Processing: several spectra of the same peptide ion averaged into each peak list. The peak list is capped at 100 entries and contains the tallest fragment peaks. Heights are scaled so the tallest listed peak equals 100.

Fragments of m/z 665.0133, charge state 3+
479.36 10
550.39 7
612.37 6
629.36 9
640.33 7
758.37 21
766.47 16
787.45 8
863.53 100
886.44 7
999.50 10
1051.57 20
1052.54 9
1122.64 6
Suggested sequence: LVTDEAELAGMPESAL[Label:13C(6)]AAAK
Certainty: 0.90
Runners-up: none close
Chemical formula: C79[13C]6H143N21O31S
Share of listed intensity explained: 91%
Backbone bonds with an ion: 9 of 19
Source protein: Oligopeptidase A (prlC, P27298)
Labelled peaks: 479.36 y_5, 550.39 y_6 +A, 766.47 y_8 +ES, 863.53 y_9 +P, 1051.57 y_11 +GM, 1122.64 y_12 +A, 629.36 b_6, 758.37 b_7 +E, 999.50 b_10 +LAG, 612.37 b_6-NH3, 1052.54 y_11 13C

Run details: Taxonomy: Escherichia coli. Fragmentation by HCD. The fragment scans are low resolution (about ±0.5 m/z).